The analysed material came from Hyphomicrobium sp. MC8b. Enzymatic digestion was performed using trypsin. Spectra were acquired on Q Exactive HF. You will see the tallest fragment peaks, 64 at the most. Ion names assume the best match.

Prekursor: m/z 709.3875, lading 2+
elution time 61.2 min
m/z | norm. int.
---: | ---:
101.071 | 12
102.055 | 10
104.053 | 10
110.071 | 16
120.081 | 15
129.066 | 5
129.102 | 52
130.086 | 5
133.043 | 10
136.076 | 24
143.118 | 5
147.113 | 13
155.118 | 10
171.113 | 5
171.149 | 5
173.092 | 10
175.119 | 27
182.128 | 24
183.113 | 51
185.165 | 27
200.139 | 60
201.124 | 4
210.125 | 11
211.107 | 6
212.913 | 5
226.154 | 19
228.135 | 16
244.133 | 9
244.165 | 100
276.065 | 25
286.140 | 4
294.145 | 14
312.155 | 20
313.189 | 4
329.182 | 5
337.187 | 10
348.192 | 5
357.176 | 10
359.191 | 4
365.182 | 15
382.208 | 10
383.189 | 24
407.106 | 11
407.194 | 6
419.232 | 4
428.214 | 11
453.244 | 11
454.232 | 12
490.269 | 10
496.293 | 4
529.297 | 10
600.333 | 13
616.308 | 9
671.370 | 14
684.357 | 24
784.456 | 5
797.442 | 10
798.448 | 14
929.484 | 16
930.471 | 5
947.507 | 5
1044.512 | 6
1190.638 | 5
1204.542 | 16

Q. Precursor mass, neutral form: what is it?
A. Mass (neutral) 1416.760 Da, computed as (m/z − 1.00728) × 2.

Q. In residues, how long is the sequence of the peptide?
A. Peptide length = 14 residues.

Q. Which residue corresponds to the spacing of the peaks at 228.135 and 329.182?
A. The observed gap, 101.047, agrees with the residue mass of threonine (T), 101.048.

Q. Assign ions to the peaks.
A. y1 147.113, y2 244.165, y3 359.191, y5 529.297, y6 600.333, y7 671.370, y8 784.456, y9 947.507, y12 1190.638, b2 228.135, b3 329.182, y1-H2O 129.102, y1-NH3 130.086, y2-H2O 226.154, b2-H2O 210.125, b2-NH3 211.107, b3-NH3 312.155, b4-H2O 382.208, b4-NH3 383.189, b5-H2O 453.244, b5-NH3 454.232, b6-H2O 616.308, b10-NH3 929.484, a1 101.071, a2 200.139, AG internal 129.066, GL-CO internal 143.118, GL internal 171.113, TA internal 173.092, VT-H2O internal 183.113, VT internal 201.124, GLD internal 286.140, IAAG internal 313.189, AYI internal 348.192, AGLD internal 357.176, TAAY internal 407.194, immonium Y 136.076

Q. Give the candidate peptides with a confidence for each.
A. QVTAAYIAAGLDPK
P(correct): 0.99